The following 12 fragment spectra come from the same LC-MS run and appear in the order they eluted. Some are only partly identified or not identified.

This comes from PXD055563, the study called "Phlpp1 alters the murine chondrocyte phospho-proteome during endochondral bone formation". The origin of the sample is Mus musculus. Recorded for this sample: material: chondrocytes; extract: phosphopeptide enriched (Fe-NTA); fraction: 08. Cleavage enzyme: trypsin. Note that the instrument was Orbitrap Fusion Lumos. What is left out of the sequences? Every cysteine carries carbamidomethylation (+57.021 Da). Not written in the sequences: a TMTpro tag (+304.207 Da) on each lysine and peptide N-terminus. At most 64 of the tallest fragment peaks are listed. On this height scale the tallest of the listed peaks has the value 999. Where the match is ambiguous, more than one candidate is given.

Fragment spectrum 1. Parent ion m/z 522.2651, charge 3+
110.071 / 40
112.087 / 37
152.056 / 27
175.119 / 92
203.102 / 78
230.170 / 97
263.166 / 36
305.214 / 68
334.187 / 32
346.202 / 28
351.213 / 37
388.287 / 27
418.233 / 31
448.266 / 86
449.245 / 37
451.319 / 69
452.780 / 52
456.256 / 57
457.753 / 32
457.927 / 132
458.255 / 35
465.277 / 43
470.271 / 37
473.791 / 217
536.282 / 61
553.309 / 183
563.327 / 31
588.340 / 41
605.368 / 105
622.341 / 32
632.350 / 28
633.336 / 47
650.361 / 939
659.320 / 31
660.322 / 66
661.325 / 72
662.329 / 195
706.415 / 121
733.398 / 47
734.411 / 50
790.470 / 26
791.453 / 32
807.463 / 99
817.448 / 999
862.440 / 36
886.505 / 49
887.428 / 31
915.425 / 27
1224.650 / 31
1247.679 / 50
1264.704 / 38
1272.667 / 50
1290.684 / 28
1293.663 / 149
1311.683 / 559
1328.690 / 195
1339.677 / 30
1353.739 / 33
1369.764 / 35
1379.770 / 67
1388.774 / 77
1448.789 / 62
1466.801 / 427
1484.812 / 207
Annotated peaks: 112.087: R-NH3 immonium; 203.102: y2; 305.214: tag ion; 351.213: int PPR; 448.266: int PPPR; 456.256: y4; 457.753: b6-H3PO4++; 458.255: b6-H3PO4++ 13C; 536.282: y5-NH3; 553.309: y5; 588.340: b3-NH3; 605.368: b3; 632.350: y6-H2O; 633.336: y6-NH3; 650.361: y6; 706.415: a4; 733.398: y7-H3PO4; 734.411: b4; 817.448: b5-H3PO4; 862.440: y8-H3PO4; 887.428: a5; 915.425: b5; 1264.704: b9-H3PO4
Candidate: SGRET[+79.9663]PPPRPS [99%]
Mods: phosphorylation on T5
Molecular formula: C57[13C]7H107N18[15N]2O23P
Monoisotopic mass: 1563.7731 Da
Intensity explained: 47%
Species: Mus musculus

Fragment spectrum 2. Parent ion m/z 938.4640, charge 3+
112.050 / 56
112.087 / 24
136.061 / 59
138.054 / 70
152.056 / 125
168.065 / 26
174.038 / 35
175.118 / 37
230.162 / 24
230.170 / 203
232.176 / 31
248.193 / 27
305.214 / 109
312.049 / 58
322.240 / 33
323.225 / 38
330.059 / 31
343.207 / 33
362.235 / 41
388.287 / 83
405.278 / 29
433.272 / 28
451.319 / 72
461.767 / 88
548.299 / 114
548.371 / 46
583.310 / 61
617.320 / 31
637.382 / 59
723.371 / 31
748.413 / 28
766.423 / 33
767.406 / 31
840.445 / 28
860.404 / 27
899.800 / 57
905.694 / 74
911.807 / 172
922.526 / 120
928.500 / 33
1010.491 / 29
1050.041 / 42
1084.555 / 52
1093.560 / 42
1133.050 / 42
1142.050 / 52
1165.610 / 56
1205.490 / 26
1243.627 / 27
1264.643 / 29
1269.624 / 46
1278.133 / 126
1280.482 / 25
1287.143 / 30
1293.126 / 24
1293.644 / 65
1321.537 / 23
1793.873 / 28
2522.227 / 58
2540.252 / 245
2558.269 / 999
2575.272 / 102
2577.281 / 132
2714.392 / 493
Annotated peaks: 112.087: R-NH3 immonium; 305.214: tag ion; 362.235: b1; 405.278: a2; 433.272: b2; 451.319: y1; 461.767: y5++; 548.299: b3; 583.310: y8++; 617.320: b4-H3PO4; 637.382: y3; 748.413: y4-H2O; 766.423: y4; 860.404: b7-H3PO4; 922.526: y5; 928.500: y11++; 1050.041: y14++; 1084.555: y15-H3PO4++; 1133.050: b17-H3PO4++; 1165.610: y8; 1793.873: b13-H3PO4
Candidate: GADS[+79.9663]GGEKEEGAN[+0.9840]REGEK [90%]
Mods: phosphorylation on S4 and deamidation on N13
Molecular formula: C94[13C]21H189N26[15N]6O46P
Monoisotopic mass: 2812.3698 Da
Intensity explained: 22%
Species: Mus musculus

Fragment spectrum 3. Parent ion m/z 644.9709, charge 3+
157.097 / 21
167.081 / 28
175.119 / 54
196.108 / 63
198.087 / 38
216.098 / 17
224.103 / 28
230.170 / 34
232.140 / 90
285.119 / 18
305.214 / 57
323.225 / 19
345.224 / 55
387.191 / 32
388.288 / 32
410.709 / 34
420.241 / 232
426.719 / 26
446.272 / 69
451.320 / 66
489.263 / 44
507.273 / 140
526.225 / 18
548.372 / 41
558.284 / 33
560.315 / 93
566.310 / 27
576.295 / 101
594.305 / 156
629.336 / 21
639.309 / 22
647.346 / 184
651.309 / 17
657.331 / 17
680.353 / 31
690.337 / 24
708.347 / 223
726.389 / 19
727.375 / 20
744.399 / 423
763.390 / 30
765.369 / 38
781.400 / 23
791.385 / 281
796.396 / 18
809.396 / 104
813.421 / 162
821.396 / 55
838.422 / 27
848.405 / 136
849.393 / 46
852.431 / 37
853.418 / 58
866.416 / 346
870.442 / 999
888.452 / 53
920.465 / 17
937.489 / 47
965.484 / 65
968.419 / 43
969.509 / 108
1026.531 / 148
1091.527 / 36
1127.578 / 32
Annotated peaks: 157.097: int GV; 175.119: y1; 198.087: int NT-H2O; 216.098: int NT; 232.140: y2; 305.214: tag ion; 345.224: y3; 420.241: b1; 446.272: y4; 489.263: b2-H3PO4; 560.315: y5; 576.295: b3-H3PO4; 629.336: y6-H2O; 647.346: y6; 690.337: b4-H3PO4; 708.347: y15-H3PO4++; 726.389: y7-H2O; 727.375: y7-NH3; 744.399: y7; 791.385: b5-H3PO4; 813.421: y8-H2O; 848.405: b6-H3PO4; 870.442: y9-H2O; 888.452: y9; 969.509: y10-H2O; 1026.531: y11-H2O; 1091.527: b9-H3PO4; 1127.578: y12-H2O
Candidate: N[+0.9840]S[+79.9663]SNTGVGSPSNTIGR [90%]
Mods: deamidation on N1 and phosphorylation on S2
Molecular formula: C68[13C]7H127N22[15N]2O33P
Monoisotopic mass: 1931.8911 Da
Intensity explained: 67%
Species: Mus musculus

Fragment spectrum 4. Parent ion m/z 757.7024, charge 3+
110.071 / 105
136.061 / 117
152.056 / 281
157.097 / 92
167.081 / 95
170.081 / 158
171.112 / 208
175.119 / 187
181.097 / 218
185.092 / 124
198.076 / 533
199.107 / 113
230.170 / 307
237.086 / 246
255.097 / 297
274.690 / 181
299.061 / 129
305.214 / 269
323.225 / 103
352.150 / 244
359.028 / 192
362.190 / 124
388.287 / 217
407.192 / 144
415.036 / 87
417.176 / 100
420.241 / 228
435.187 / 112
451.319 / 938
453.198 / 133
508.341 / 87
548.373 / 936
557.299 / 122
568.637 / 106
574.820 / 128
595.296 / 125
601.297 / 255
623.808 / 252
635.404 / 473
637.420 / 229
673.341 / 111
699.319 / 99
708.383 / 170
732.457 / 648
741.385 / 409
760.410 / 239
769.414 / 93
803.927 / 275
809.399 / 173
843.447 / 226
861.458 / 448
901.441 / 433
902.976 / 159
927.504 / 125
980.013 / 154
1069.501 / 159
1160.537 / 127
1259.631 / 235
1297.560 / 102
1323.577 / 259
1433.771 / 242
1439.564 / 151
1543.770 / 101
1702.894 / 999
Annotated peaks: 110.071: H immonium; 274.690: y2++; 305.214: tag ion; 420.241: b1; 451.319: y1; 548.373: y2; 557.299: b2; 635.404: y3; 732.457: y4; 741.385: b4-H3PO4; 1439.564: b10
Candidate: DHTT[+79.9663]PSEN[+0.9840]GDVPSPK at M+1 [80%]; or something unlisted [20%]

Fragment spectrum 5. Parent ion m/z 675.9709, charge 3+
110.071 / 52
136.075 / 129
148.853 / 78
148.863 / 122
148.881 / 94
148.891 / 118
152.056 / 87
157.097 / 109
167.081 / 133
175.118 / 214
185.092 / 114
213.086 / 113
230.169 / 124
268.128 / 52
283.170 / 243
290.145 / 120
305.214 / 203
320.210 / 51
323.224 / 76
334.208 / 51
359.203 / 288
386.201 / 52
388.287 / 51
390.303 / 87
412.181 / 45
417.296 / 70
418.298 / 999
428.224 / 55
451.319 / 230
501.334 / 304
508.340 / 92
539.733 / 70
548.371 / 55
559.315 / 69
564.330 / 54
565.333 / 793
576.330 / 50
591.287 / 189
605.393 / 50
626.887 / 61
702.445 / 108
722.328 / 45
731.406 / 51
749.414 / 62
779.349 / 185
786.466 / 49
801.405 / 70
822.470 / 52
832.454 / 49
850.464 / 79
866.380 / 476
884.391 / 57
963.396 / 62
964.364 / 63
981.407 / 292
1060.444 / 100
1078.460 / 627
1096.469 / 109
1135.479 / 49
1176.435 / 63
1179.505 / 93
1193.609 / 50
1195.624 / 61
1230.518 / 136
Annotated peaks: 136.075: Y immonium; 157.097: int PS-CO; 167.081: int PS-H2O; 175.118: y1; 185.092: int PS; 213.086: int PD; 305.214: tag ion; 359.203: y3; 390.303: a1; 418.298: b1; 428.224: y4-H3PO4; 501.334: b2-CH4SO; 539.733: y10-H3PO4++; 565.333: b2; 591.287: y5-H3PO4; 722.328: y6-H3PO4; 731.406: b4-H2O; 749.414: b4; 779.349: y7-H3PO4; 786.466: b5-CH4SO; 822.470: a5; 832.454: b5-H2O; 850.464: b5; 866.380: y8-H3PO4; 964.364: y8; 981.407: y9-H3PO4; 1078.460: y10-H3PO4; 1176.435: y10; 1179.505: y11-H3PO4
Candidate: LM[+15.9949]PSTPDSGMYS[+79.9663]PSR [98%]
Mods: oxidation on M2 and phosphorylation on S12
Molecular formula: C76[13C]7H134N19[15N]2O31PS2
Monoisotopic mass: 2024.8909 Da
Intensity explained: 67%
Species: Mus musculus

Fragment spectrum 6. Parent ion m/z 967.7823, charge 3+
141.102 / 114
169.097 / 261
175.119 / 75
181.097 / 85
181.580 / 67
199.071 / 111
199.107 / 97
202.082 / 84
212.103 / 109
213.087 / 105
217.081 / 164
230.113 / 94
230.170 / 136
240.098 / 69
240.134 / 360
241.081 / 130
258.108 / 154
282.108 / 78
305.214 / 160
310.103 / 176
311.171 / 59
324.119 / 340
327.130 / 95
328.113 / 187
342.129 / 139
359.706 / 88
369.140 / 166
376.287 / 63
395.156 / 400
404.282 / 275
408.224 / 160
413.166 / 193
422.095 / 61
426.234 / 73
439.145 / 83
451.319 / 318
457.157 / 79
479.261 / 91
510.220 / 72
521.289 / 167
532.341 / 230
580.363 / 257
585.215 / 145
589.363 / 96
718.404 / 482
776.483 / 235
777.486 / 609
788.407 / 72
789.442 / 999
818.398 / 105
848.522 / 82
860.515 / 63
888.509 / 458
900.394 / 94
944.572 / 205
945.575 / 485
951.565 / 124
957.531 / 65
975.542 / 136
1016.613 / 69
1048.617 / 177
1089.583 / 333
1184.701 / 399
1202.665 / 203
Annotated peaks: 217.081: y2-H3PO4; 240.098: int GEA-H2O; 258.108: int GEA; 305.214: tag ion; 376.287: a1; 404.282: b1; 426.234: int PTVQ; 532.341: b2; 589.363: b3; 718.404: b4; 789.442: b5; 860.515: a6; 888.509: b6; 900.394: y8-H3PO4; 957.531: b7-H2O; 975.542: b7; 1089.583: b8; 1202.665: b9
Candidate: VQGEAVSNIQENTQTPTVQEES[+79.9663]E [80%]; or VQGEAVSNIQENTQT[+79.9663]PTVQEESE [10%]
Too few site-determining ions to place the modification firmly.
Species: Mus musculus

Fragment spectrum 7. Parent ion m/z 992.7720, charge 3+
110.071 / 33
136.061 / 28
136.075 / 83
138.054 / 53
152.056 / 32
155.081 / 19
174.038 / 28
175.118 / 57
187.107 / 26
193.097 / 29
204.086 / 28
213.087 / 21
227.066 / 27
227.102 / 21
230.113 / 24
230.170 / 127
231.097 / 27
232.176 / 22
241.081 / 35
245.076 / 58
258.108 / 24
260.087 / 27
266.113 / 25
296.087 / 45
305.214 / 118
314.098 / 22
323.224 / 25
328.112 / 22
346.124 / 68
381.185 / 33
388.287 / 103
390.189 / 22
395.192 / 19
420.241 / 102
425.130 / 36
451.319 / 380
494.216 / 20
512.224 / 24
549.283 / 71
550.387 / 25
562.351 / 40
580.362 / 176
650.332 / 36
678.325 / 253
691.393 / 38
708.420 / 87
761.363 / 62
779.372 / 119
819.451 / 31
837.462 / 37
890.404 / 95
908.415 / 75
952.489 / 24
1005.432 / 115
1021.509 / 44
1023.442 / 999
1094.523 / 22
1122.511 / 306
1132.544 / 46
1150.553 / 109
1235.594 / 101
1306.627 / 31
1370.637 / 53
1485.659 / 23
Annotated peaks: 136.075: Y immonium; 213.087: int ET-H2O; 227.066: int ED-H2O; 230.113: int EQ-CO; 231.097: int ET; 245.076: int ED; 258.108: int EQ; 305.214: tag ion; 328.112: int TED-H2O; 346.124: int TED; 420.241: b1; 451.319: y1; 549.283: b2; 562.351: y2-H2O; 580.362: y2; 650.332: a3; 678.325: b3; 691.393: y3-NH3; 708.420: y3; 761.363: b4-H2O; 779.372: b4; 819.451: y4-H2O; 837.462: y4; 890.404: b5-H2O; 908.415: b5; 952.489: y5; 1005.432: b6-H2O; 1021.509: y6-H2O; 1023.442: b6; 1094.523: a7; 1122.511: b7; 1150.553: y7-H2O; 1235.594: b8; 1306.627: b9; 1370.637: y9-H2O; 1485.659: y10-H2O
Candidate: DEETEDVLAS[+79.9663]N[+0.9840]GYESDEQEK [80%]; or DEETEDVLASNGYES[+79.9663]DEQEK at M+1 [10%]
Species: Mus musculus

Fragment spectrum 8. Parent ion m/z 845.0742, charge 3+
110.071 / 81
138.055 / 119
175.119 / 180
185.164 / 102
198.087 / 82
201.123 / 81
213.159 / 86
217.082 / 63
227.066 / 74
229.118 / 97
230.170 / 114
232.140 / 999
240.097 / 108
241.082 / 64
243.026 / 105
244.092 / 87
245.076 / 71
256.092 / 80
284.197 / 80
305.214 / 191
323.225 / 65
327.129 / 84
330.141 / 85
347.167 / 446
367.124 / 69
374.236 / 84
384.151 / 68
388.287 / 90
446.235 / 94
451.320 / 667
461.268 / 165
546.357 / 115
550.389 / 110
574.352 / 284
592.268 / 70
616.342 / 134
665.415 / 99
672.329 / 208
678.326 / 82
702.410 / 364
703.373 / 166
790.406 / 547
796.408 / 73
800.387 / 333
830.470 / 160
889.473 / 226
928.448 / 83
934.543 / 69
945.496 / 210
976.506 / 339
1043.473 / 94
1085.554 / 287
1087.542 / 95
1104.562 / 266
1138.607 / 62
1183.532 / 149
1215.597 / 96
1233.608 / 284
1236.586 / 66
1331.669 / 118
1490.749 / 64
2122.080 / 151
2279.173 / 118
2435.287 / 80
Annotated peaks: 175.119: y1; 185.164: int LV-CO; 201.123: int SL; 213.159: int LV; 229.118: int VE; 232.140: y2; 244.092: int QD; 305.214: tag ion; 330.141: y3-NH3; 347.167: y3; 446.235: y4; 461.268: b2-H3PO4; 574.352: b3-H3PO4; 616.342: y6; 672.329: b3; 702.410: b4-H3PO4; 703.373: y7; 790.406: y8; 800.387: b4; 830.470: b5-H3PO4; 889.473: y9; 928.448: b5; 945.496: b6-H3PO4; 976.506: y10; 1043.473: b6; 1087.542: y11-NH3; 1104.562: y11; 1183.532: b8-H2O; 1215.597: y12-H2O; 1233.608: y12; 1331.669: b10-H3PO4; 1490.749: y15
Candidate: S[+79.9663]SLQQDGTVEQSVSSGLVN[+0.9840]GR [90%]
Mods: phosphorylation on S1 and deamidation on N19
Molecular formula: C94[13C]7H171N28[15N]2O43P
Monoisotopic mass: 2532.2029 Da
Intensity explained: 66%
Species: Mus musculus

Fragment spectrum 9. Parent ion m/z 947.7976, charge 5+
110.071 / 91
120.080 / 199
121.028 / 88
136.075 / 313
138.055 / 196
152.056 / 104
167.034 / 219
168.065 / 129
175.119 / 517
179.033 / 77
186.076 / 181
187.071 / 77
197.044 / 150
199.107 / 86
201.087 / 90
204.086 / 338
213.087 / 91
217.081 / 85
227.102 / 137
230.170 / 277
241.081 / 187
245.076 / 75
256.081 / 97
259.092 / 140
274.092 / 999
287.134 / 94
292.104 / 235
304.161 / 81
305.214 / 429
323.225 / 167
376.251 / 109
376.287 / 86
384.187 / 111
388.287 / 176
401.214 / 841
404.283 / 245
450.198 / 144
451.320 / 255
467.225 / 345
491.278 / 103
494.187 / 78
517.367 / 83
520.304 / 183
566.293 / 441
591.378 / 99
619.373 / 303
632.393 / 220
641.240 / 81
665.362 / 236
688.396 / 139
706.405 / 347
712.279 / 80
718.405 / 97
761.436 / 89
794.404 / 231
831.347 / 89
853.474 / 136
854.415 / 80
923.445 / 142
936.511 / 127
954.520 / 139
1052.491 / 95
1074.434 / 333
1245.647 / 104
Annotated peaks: 120.080: F immonium; 136.075: Y immonium; 175.119: y1; 287.134: y2-NH3; 304.161: y2; 305.214: tag ion; 376.287: a1; 404.283: b1; 450.198: y3-NH3; 467.225: y3; 517.367: b2; 566.293: y4; 632.393: b3; 665.362: y5; 761.436: b4; 794.404: y6; 923.445: y7; 1052.491: y8
Candidate: VLDEEGS[+79.9663]EREFEEDS[+79.9663]DEKEEEGDDDEEEVVYER at M+2 [90%]
Mods: phosphorylation on S7 and phosphorylation on S15
Molecular formula: C177[13C]14H290N42[15N]4O89P2
Monoisotopic mass: 4731.9407 Da
Intensity explained: 32%
Species: Mus musculus

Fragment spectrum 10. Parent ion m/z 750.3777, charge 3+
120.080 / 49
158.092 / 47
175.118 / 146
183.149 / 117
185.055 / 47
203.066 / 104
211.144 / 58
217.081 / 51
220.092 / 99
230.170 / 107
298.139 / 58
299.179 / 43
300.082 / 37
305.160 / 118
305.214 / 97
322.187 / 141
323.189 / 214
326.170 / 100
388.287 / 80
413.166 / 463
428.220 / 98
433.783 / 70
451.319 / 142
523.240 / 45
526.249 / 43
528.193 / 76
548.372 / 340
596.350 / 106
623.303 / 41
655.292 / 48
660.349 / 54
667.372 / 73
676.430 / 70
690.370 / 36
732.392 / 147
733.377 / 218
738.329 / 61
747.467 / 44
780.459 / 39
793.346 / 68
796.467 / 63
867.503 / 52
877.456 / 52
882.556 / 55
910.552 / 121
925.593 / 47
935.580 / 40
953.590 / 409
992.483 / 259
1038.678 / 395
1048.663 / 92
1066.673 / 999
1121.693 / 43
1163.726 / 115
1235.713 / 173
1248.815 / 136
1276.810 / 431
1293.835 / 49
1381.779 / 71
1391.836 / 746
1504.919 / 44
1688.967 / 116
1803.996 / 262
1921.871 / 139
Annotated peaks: 183.149: int LP-CO; 203.066: y2-NH3; 211.144: int LP; 217.081: int ES; 220.092: y2; 305.214: tag ion; 326.170: int PLD; 433.783: b2++; 925.593: a3; 935.580: b3-H2O; 953.590: b3; 1038.678: a4; 1048.663: b4-H2O; 1066.673: b4; 1163.726: b5; 1248.815: a6; 1276.810: b6; 1391.836: b7; 1504.919: b8; 1688.967: b10-H3PO4; 1803.996: b11-H3PO4
Candidate: KESLPLDLS[+79.9663]DDQSN [98%]
Mods: phosphorylation on S9
Molecular formula: C80[13C]14H156N19[15N]4O37P
Monoisotopic mass: 2248.1121 Da
Intensity explained: 51%
Species: Mus musculus

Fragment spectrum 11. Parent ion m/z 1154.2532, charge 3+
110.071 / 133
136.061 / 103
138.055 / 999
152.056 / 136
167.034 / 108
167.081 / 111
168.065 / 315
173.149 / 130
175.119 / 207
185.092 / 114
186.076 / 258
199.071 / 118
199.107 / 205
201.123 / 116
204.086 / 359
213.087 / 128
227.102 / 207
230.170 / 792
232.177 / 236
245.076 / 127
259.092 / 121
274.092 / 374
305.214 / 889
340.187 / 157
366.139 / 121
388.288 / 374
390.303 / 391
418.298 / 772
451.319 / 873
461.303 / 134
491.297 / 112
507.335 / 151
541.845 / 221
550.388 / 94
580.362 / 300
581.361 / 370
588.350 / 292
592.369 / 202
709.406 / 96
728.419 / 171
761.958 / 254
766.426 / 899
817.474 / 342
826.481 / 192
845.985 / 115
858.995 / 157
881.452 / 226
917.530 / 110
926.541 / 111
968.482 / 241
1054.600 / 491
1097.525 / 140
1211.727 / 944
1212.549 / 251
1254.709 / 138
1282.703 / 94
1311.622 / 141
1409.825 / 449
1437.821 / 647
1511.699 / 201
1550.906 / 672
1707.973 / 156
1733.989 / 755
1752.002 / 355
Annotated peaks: 305.214: tag ion; 340.187: int PEL; 390.303: a1; 418.298: b1; 451.319: y1; 507.335: b3++; 541.845: b4-H2O++; 580.362: y2; 581.361: b2; 709.406: y3; 728.419: b7++; 766.426: y4; 826.481: b9-H2O++; 881.452: y5; 926.541: b11-H2O++; 1211.727: b5-H2O; 1437.821: b7-H2O; 1550.906: b8-H2O
Candidate: LYKSEPELTTVAEVDES[+79.9663]N[+0.9840]GEEK [75%]; or LYKS[+79.9663]EPELTTVAEVDESNGEEK at M+1 [10%]; or something unlisted [15%]
Species: Mus musculus

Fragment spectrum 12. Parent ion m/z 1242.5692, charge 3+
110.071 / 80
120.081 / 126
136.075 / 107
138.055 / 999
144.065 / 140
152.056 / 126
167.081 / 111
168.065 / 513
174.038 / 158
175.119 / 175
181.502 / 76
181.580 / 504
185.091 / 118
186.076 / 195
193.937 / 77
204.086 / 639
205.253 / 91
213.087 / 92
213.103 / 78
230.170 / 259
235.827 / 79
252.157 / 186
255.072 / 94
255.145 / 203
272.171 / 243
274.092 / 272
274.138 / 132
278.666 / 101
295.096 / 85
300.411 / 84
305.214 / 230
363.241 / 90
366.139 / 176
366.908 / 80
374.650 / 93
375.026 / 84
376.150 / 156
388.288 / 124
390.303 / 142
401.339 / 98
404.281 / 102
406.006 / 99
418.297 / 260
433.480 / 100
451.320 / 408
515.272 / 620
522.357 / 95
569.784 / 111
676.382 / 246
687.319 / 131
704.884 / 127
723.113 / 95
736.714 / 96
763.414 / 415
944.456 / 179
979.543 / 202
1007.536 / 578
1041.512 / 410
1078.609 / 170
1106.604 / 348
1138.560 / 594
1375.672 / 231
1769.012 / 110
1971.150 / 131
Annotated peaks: 120.081: F immonium; 136.075: Y immonium; 175.119: y1; 255.145: y2-NH3; 272.171: y2; 305.214: tag ion; 376.150: int PYD; 390.303: a1; 418.297: b1; 515.272: y4; 569.784: y11++; 676.382: b3; 687.319: y6; 763.414: b4; 944.456: y9; 979.543: a6; 1007.536: b6; 1041.512: y10; 1078.609: a7; 1106.604: b7; 1138.560: y11; 1375.672: y14-H3PO4
Candidate: LEESPFVPYDFM[+15.9949]NSSTSPAS[+79.9663]PPGSIGDGWPR at M+1 [80%]; or something unlisted [20%]